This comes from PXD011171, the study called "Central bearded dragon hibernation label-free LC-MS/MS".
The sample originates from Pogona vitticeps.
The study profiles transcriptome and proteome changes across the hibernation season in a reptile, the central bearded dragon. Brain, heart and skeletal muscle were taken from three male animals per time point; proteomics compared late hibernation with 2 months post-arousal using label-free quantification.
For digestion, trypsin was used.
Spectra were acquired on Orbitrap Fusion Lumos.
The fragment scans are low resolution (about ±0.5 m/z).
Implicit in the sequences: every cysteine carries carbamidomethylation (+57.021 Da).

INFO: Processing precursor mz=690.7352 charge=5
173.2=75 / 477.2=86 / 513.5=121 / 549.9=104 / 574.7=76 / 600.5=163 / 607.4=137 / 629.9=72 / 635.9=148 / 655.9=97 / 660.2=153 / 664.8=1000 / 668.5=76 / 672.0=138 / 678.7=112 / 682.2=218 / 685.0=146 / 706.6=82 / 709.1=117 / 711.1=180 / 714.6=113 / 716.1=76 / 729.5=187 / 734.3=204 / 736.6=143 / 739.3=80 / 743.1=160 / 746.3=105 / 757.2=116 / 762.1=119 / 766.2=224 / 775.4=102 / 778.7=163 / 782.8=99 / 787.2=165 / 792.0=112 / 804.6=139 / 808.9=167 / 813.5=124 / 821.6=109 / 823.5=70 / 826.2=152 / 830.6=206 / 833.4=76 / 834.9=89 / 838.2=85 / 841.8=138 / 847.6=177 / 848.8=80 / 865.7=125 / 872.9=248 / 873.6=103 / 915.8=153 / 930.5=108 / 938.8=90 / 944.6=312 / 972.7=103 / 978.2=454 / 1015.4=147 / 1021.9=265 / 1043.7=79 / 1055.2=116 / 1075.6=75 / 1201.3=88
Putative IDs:
  LSSTETSQSQSSHEEFRQEPVGSTTESPIRK (prob. 90%)
Modifications: none
Matched intensity: 23%
Backbone bonds with an ion: 10 of 30
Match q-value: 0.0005
From protein: Connector enhancer of kinase suppressor of ras 2 isoform X1 (CNKSR2, A0A6J0T8E1)
Protein's organism: Pogona vitticeps
Peaks accounted for: 173.2 [a2+], 513.5 [y4+], 600.5 [y5+], 706.6 [b7+], 729.5 [y6+], 813.5 [y7-NH3+], 830.6 [y7+], 915.8 [y24+++], 944.6 [y25+++], 978.2 [y26+++], 1055.2 [y28+++], 1075.6 [y10+], 1201.3 [y21++]